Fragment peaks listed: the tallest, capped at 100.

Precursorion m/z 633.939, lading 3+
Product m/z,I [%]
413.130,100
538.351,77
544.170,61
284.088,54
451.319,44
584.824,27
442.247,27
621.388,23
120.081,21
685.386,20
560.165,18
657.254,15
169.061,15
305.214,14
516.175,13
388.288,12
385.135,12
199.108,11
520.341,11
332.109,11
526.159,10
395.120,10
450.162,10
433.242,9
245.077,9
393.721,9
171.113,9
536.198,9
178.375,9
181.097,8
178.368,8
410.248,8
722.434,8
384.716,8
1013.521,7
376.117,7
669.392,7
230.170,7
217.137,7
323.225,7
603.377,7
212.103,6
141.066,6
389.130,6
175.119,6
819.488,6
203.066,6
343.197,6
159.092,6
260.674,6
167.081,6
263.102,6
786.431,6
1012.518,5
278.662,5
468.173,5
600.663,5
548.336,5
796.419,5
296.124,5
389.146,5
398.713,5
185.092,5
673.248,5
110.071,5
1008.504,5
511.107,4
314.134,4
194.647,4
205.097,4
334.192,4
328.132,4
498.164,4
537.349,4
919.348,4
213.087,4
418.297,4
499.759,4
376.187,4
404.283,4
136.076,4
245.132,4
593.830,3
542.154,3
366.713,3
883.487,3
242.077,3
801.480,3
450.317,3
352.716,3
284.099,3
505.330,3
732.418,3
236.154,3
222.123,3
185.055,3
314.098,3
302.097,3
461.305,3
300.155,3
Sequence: (+42.01)-S(+79.97)GDEMIFDPTM(+15.99)SK(+304.21)
Chance of being right: 99%
Other candidates: none
Modifications: acetylation on the N-terminus, phosphorylation on S1, oxidation on M11 and a TMTpro tag on K13 | Elemental formula: C71[13C]7H124N15[15N]2O31PS2 | Calculated mass: 1898.8004 Da | Share of listed intensity explained: 64% | Bonds covered: 7 of 12 | Source protein: Eukaryotic translation initiation factor 2 subunit 2 (Eif2s2, Q99L45) | Position in protein: 2-14 | Observed mass: 1898.795 Da | Order not shown by the fragments: S1-E4, M5-F7
Ions assigned: 120.081: imm F, 169.061: b2-H3PO4, 171.113: int PT-CO, 181.097: int PT-H2O, 185.092: int DP-CO, 199.108: int PT, 213.087: int DP, 217.137: int MI-CO, 245.077: int DE, 245.132: int MI, 260.674: y2-H2O^2, 263.102: int FD, 284.088: b3-H3PO4, 296.124: int DPT-H2O, 302.097: int GDE, 305.214: cleaved tag, 314.134: int DPT, 334.192: y3-H2O^2, 343.197: y3^2, 376.117: int DEM, 376.187: int IFD, 384.716: y4-H2O^2, 393.721: y4^2, 410.248: y5-CH4SO^2, 413.130: b4-H3PO4, 433.242: y5-H2O^2, 442.247: y5^2, 451.319: y1, 499.759: y6^2, 511.107: b4, 520.341: y2-H2O, 538.351: y2, 544.170: b5-H3PO4, 621.388: y3-CH4SO, 657.254: b6-H3PO4, 685.386: y3, 722.434: y4-CH4SO, 786.431: y4, 819.488: y5-CH4SO, 883.487: y5, 919.348: b8-H3PO4

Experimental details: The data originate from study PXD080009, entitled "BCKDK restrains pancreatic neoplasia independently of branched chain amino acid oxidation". organism=Mus musculus. Digestion: trypsin. MS/MS on Orbitrap Fusion Lumos, fragmentation by HCD.